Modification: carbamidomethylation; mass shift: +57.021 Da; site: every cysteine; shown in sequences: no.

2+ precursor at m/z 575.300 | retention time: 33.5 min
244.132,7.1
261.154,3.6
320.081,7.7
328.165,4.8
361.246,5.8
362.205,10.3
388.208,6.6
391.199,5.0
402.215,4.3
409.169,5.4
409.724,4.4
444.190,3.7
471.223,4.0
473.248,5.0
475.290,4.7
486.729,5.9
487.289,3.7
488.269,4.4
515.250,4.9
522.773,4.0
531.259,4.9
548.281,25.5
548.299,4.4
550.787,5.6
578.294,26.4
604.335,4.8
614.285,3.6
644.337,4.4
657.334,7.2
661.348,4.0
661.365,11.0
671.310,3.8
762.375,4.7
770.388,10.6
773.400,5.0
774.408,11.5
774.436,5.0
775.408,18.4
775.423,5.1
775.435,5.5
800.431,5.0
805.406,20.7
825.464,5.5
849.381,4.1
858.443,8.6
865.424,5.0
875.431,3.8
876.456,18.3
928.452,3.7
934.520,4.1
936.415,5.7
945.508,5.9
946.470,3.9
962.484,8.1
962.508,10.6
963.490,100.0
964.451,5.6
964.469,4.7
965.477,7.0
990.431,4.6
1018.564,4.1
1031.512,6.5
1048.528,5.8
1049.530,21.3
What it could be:
* SVSTNLWTNK (99%)
Modifications: none; Molecular formula: C50H80N14O17; Monoisotopic mass: 1148.5826 Da; Explained intensity: 43%; Cleavages seen: 7 of 9; Species: Candidatus Lokiarchaeum; Precursor neutral mass: 1148.585 Da
Annotated peaks: 261.154 -> y2, 362.205 -> y3, 388.208 -> y6^2, 471.223 -> b5-H2O, 522.773 -> y9-H2O^2, 531.259 -> y4-NH3, 548.281 -> y4, 644.337 -> y5-NH3, 661.365 -> y5, 770.388 -> b7-H2O, 775.408 -> y6, 858.443 -> y7-H2O, 876.456 -> y7, 946.470 -> y8-NH3, 963.490 -> y8

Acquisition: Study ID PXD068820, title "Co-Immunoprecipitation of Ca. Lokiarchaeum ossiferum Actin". The sample is from Candidatus Lokiarchaeum ossiferum. Conditions of this sample: material: formaldehyde-crosslinked cell lysate; treatment: anti-Lokiactin antibody pull-down; extract: immunoprecipitation, on-bead digest. The digest was prepared with trypsin. The mass spectrometer used for acquisition was timsTOF HT.